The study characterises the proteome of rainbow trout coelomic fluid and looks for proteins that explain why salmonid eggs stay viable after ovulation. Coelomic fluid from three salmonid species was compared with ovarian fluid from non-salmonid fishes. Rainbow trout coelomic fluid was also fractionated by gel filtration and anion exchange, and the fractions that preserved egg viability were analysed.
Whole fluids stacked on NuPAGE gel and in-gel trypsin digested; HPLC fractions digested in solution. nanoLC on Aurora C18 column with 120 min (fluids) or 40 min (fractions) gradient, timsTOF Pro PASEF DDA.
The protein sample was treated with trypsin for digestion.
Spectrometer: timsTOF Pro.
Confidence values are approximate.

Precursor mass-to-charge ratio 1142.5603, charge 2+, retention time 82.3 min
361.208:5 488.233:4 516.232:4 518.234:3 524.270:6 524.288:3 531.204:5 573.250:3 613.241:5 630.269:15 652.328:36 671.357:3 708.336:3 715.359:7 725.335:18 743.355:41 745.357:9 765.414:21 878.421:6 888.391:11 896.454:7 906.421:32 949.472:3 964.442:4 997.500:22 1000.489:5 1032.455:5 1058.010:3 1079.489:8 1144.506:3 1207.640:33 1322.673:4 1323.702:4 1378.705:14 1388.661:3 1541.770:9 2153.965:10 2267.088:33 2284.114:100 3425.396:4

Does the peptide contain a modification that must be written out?
No, none.

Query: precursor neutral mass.
2283.106 Da. Working: subtract the proton mass 1.00728 from the m/z, then multiply by 2.

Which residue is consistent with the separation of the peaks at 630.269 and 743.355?
The gap comes to 113.086. The residue that fits is leucine or isoleucine (L/I), residue mass 113.084.

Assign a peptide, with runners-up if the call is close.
{"AVDTENIYGNPITMIQYDVK": "almost certain"}

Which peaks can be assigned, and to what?
361.208 -> y3, 488.233 -> a5, 516.232 -> b5, 524.270 -> y4, 613.241 -> b6-NH3, 630.269 -> b6, 652.328 -> y5, 715.359 -> a7, 743.355 -> b7, 765.414 -> y6, 878.421 -> a8, 896.454 -> y7, 906.421 -> b8, 949.472 -> y16(2+), 997.500 -> y8, 1207.640 -> y10, 1378.705 -> y12, 1388.661 -> b13, 1541.770 -> y13, 2284.114 -> precursor

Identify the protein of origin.
Metalloproteinase inhibitor 2 (TIMP2, B9EQA7, Salmo salar), residues 54 to 73.

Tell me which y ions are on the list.
y3, y4, y5, y6, y7, y8, y10, y12, y13 and y16.

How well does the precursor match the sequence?
Expected m/z 1142.5619; deviation -1.4 ppm.

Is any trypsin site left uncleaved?
Missed sites: 0.